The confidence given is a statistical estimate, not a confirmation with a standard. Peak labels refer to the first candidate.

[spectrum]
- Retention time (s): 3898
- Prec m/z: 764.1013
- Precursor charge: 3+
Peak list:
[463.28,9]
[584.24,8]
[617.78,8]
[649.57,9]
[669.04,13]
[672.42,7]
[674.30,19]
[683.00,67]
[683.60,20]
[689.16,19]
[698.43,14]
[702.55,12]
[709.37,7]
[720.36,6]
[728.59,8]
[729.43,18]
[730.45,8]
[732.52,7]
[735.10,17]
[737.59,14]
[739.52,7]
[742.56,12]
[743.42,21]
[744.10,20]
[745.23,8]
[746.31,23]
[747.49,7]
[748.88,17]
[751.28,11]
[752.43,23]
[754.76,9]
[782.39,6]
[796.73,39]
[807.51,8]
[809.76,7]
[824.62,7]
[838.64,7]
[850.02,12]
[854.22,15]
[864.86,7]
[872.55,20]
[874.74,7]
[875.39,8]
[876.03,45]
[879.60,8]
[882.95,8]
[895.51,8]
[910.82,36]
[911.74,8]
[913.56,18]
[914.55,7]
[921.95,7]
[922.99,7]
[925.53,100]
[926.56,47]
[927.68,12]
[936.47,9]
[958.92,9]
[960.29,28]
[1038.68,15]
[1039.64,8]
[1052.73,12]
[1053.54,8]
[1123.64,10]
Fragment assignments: 672.42 y6; 729.43 y7 +G; 925.53 y9 +PV; 1038.68 y10 +I; 689.16 y13^2 +PIK; 796.73 y16^2 +SGA; 854.22 y17^2 +D; 910.82 y18^2 +L; 960.29 y19^2 +V; 683.60 b13^2; 922.99 b18^2; 730.45 y7 iso1; 926.56 y9 iso1; 1039.64 y10 iso1
Best match: GQK[Carboxymethyl]VLDSGAPIKIPVGPETLGR
How sure: likely

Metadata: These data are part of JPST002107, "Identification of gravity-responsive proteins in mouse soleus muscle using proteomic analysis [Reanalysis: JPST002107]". In terms of species, the sample is from Mus musculus. The protein sample was treated with trypsin for digestion. Spectra from LTQ Orbitrap Elite, fragmentation method CID. Expect fragment mass errors of up to 0.5 m/z.